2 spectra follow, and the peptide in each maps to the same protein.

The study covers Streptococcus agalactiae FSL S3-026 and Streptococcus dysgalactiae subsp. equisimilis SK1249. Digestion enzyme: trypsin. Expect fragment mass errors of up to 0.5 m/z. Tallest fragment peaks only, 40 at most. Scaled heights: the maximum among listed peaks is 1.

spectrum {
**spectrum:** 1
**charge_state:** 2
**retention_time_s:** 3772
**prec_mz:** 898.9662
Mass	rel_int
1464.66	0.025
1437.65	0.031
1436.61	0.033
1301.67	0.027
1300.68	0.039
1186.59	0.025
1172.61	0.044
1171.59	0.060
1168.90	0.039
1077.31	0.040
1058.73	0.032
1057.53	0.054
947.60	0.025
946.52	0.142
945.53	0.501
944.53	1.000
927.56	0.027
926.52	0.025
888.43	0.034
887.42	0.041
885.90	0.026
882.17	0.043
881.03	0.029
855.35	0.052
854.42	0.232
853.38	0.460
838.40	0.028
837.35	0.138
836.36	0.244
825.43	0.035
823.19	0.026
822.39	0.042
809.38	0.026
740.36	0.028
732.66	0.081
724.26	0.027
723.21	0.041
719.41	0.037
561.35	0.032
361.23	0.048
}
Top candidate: WFYENIPQGTTVTIK
Confidence: very strong
Fragment matches:
361.23 y3
561.35 y5
719.41 y7
723.21 b5-NH3
732.66 y13++
740.36 b5
825.43 a6
836.36 b6-NH3
837.35 b6-NH3 isotope
853.38 b6
854.42 b6 isotope
926.52 y9-H2O
927.56 y9-NH3
944.53 y9
945.53 y9 isotope
1057.53 y10
1171.59 y11
1172.61 y11 isotope
1300.68 y12
1301.67 y12 isotope
1436.61 b12
1437.65 b12 isotope

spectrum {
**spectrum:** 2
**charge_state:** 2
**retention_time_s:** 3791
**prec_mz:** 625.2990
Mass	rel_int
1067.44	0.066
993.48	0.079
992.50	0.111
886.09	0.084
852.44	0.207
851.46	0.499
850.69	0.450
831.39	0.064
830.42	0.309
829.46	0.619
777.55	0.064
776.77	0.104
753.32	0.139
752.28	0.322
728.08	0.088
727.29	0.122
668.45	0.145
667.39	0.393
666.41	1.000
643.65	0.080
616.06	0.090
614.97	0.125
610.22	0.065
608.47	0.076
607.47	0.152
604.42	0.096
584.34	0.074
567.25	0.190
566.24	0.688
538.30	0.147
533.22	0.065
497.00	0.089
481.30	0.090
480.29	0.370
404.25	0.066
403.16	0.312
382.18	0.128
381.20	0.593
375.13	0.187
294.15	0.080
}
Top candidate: EGAYYWVSFK
Confidence: very strong
Fragment matches:
294.15 y2
381.20 y3
382.18 y3 isotope
403.16 b4-H2O
404.25 b4-H2O isotope
480.29 y4
481.30 y4 isotope
497.00 y7++
566.24 b5-H2O
567.25 b5-H2O isotope
584.34 b5
666.41 y5
667.39 y5 isotope
752.28 b6-H2O
753.32 b6-H2O isotope
829.46 y6
830.42 y6 isotope
851.46 b7-H2O
852.44 b7-H2O isotope
992.50 y7
993.48 y7 isotope

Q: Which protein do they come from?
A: D-alanyl-D-alanine carboxypeptidase (ykuD, A0AB74H6L7, Streptococcus agalactiae).

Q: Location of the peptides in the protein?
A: EGAYYWVSFK (123-132), WFYENIPQGTTVTIK (176-190).

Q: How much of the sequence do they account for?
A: covered=25; length=190 residues; coverage=13%